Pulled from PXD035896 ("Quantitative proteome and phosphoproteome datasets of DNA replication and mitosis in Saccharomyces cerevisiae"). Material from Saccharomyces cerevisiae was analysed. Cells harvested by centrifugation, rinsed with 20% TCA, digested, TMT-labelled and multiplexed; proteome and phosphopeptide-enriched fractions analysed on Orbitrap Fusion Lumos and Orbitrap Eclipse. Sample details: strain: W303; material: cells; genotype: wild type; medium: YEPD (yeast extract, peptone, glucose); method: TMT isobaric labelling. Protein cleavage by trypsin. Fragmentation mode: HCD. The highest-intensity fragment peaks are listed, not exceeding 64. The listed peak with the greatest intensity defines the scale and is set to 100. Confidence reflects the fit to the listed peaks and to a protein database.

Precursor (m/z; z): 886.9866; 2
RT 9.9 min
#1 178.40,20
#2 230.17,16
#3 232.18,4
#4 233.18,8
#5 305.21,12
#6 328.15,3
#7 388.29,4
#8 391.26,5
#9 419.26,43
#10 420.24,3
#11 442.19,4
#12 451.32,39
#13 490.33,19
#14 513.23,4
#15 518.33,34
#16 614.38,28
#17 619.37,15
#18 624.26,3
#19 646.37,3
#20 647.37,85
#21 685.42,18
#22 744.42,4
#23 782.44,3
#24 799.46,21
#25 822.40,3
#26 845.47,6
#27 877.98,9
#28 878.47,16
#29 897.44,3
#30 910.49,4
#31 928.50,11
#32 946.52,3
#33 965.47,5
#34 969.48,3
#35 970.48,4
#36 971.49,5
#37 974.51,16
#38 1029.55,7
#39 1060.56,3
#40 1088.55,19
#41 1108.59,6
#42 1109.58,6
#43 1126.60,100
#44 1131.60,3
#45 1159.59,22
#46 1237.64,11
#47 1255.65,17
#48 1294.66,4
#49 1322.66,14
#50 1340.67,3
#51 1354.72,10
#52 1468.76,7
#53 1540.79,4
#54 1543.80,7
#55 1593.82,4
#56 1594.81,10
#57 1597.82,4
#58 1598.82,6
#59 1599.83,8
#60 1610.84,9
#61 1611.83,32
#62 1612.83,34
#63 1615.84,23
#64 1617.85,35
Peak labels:
m/z 305.21: intact tag
m/z 328.15: int(EPT)
m/z 391.26: a1
m/z 419.26: b1
m/z 442.19: int(PTEN)
m/z 451.32: y1
m/z 490.33: a2
m/z 513.23: int(PTENA)
m/z 518.33: b2
m/z 614.38: y2
m/z 619.37: a3
m/z 647.37: b3
m/z 685.42: y3
m/z 744.42: b4
m/z 782.44: y4-NH3
m/z 799.46: y4
m/z 845.47: b5
m/z 877.98: prec-H2O 2+
m/z 878.47: prec-NH3 2+
m/z 910.49: y5-H2O
m/z 928.50: y5
m/z 946.52: a6
m/z 974.51: b6
m/z 1029.55: y6
m/z 1060.56: a7
m/z 1088.55: b7
m/z 1108.59: y7-H2O
m/z 1109.58: y7-NH3
m/z 1126.60: y7
m/z 1131.60: a8
m/z 1159.59: b8
m/z 1237.64: y8-H2O
m/z 1255.65: y8
m/z 1294.66: a9
m/z 1322.66: b9
m/z 1354.72: y9
Leading candidate: (+304.21)-NVEPTENAYK(+304.21) (confidence 99%)
Modifications: a TMTpro tag on the N-terminus and a TMTpro tag on K10 | Chemical formula: C66[13C]14H127N15[15N]4O25 | Calculated monoisotopic mass: 1771.9602 Da | Error: -0.9 ppm | Share of listed intensity explained: 70% | Bond coverage: 9 of 9 | Organism: Saccharomyces cerevisiae | Residues whose order the peaks leave open: none